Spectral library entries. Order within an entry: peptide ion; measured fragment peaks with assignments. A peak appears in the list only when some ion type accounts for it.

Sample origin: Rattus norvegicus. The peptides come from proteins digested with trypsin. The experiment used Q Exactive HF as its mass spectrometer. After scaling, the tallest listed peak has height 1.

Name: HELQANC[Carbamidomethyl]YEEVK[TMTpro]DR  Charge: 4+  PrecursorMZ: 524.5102
mz 110.071 intens 0.398 <immonium H>
mz 136.076 intens 0.434 <immonium Y>
mz 175.119 intens 0.298 <y1>
mz 186.087 intens 0.085 <internal AN>
mz 239.114 intens 0.083 <a2>
mz 249.098 intens 0.061 <b2-H2O>
mz 267.109 intens 0.388 <b2>
mz 305.214 intens 0.042 <whole tag>
mz 362.183 intens 0.244 <b3-H2O>
mz 380.193 intens 0.288 <b3>
mz 480.256 intens 0.047 <a4>
mz 508.252 intens 0.555 <b4>
mz 551.294 intens 0.056 <a5>
mz 562.262 intens 0.100 <b5-NH3>
mz 579.288 intens 0.365 <b5>
mz 676.305 intens 0.047 <b6-NH3>
mz 693.333 intens 0.217 <b6>
mz 705.420 intens 0.039 <y3-NH3>
mz 722.448 intens 0.095 <y3>
mz 821.517 intens 0.158 <y4>
mz 853.362 intens 0.123 <b7>
mz 932.549 intens 0.055 <y5-H2O>
mz 950.559 intens 0.337 <y5>
mz 1061.591 intens 0.255 <y6-H2O>
mz 1079.602 intens 1.000 <y6>
mz 1242.665 intens 0.601 <y7>
mz 1402.697 intens 0.333 <y8>
mz 1499.713 intens 0.087 <y9-NH3>
mz 1516.737 intens 0.101 <y9>
mz 1570.748 intens 0.036 <y10-NH3>
Est. probability: 0.99